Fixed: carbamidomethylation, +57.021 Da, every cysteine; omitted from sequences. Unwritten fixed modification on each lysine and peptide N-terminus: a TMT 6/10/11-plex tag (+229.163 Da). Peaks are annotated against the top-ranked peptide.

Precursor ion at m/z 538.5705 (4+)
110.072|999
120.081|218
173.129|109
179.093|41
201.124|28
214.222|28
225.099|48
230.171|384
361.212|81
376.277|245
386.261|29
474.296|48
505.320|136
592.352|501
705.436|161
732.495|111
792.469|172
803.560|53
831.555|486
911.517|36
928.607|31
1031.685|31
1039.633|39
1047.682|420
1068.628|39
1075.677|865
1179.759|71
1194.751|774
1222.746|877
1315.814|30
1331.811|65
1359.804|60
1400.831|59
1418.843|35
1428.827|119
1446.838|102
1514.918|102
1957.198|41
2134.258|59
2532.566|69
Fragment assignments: 376.277: y1 +K | 505.320: y2 +E | 592.352: y3 +S | 705.436: y4 +L | 792.469: y5 +S | 361.212: b1 +M | 474.296: b2 +I | 831.555: b3 +K | 928.607: b4 +P | 1075.677: b5 +F | 1222.746: b6 +F | 1359.804: b7 +H | 1446.838: b8 +S | 911.517: y6-18 | 1428.827: b8-18 | 803.560: a3 | 1047.682: a5 | 1194.751: a6 | 1331.811: a7 | 1418.843: a8 | 173.129: internal SL-28 | 201.124: internal SL | 225.099: internal HS | 110.072: imm. H | 120.081: imm. F | 230.171: tag ion
Candidate: MIKPFFHSLSEK, 99%
Precursor error: -0.1 ppm | Intensity explained: 90% | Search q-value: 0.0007 | Protein: Thioredoxin (TXN, P10599) | Residues: 37-48 | Observed mass: 2150.253 Da

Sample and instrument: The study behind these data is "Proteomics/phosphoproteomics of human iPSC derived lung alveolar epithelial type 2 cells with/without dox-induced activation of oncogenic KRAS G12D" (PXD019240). Derived from Homo sapiens. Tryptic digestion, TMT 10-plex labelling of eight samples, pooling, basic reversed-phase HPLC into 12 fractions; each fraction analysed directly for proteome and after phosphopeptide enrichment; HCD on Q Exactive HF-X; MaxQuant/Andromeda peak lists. Sample conditions: strain: iPSC line with NKX2-1 GFP and SFTPC tdTomato reporters; material: iPSC-derived alveolar epithelial type 2 cells; genotype: doxycycline-inducible KRAS G12D in AAVS1; extract: whole proteome; tmt mix: doxycycline vs vehicle. enzyme=trypsin. Data acquired on Q Exactive HF-X. Multiply charged fragments may be listed at their singly charged m/z, since the data were charge-deconvoluted.